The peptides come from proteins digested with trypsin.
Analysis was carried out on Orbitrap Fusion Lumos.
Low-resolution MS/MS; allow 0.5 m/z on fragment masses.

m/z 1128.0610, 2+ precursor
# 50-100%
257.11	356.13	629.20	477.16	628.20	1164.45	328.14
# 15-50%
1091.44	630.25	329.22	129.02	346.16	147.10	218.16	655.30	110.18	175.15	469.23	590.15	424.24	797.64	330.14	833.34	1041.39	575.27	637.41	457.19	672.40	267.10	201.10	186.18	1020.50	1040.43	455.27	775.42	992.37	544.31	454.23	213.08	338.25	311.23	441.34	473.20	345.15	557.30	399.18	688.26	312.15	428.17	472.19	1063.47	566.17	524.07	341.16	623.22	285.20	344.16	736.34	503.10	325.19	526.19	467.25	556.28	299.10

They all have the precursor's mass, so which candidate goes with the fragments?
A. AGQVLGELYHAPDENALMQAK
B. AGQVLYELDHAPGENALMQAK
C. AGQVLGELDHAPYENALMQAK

Best fit: C
Ion types: b and y; matched: 14 for A, 12 for B and 17 for C.

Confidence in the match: 0.99
Peak identities: imm(H) = 110.18, b2 = 129.02, y1 = 147.10, y2-NH3 = 201.10, y2 = 218.16, b3 = 257.11, y3-H2O or a4 = 328.14, y3 = 346.16, b4 = 356.13, b5 = 469.23, y4 = 477.16, b6 = 526.19, y5 = 590.15, b7 = 655.30, y7 = 775.42, b16++ = 833.34, b10 = 1020.50, a11 = 1063.47, b11 = 1091.44, y10 = 1164.45